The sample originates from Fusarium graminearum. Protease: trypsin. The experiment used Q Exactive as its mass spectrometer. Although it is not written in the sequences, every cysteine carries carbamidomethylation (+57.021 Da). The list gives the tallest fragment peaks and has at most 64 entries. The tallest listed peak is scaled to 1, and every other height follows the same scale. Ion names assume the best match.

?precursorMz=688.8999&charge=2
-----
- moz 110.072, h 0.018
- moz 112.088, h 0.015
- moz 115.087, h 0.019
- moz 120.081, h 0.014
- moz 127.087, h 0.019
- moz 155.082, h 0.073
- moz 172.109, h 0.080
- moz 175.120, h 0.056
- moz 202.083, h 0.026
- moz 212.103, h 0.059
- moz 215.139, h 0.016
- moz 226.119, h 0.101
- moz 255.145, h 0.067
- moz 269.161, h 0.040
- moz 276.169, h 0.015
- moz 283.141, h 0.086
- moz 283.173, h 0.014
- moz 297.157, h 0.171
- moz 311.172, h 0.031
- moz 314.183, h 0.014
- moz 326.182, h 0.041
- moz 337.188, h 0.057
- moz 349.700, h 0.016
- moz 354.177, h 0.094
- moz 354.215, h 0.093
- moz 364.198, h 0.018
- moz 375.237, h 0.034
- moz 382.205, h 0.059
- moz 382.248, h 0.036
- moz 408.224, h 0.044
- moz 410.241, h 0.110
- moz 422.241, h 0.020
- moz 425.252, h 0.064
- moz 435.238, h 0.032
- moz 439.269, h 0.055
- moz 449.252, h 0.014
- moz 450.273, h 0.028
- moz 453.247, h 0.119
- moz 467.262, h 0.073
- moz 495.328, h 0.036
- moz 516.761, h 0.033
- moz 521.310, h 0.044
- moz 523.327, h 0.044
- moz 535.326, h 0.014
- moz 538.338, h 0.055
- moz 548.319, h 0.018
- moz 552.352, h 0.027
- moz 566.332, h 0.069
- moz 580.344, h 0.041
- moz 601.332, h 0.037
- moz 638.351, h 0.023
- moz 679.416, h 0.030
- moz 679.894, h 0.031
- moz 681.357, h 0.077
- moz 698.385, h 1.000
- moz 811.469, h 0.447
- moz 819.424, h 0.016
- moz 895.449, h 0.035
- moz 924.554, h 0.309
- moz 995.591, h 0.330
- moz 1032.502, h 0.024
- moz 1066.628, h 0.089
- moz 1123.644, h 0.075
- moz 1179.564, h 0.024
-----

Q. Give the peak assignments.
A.
y1+: 175.120
y2+: 276.169
y3+: 375.237
y5+: 601.332
y6+: 698.385
y7+: 811.469
y8+: 924.554
y9+: 995.591
y10+: 1066.628
y11+: 1123.644
b4+: 311.172
b6+: 453.247
b7+: 566.332
b8+: 679.416
y6-NH3+: 681.357
b5-H2O+: 364.198
b6-H2O+: 435.238
b7-H2O+: 548.319
a6+: 425.252
a7+: 538.338
precursor-H2O++: 679.894
internal GP-CO: 127.087
internal GP: 155.082
internal GPG: 212.103
internal PGA: 226.119
internal GPGA: 283.141
internal PGAA: 297.157
internal PGAAI: 410.241
internal PGAAIL: 523.327
imm R-NH3: 112.088

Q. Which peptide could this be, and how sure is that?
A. VGPGAAILPPEVTR
Match probability: 99%

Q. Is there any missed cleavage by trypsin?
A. No, none.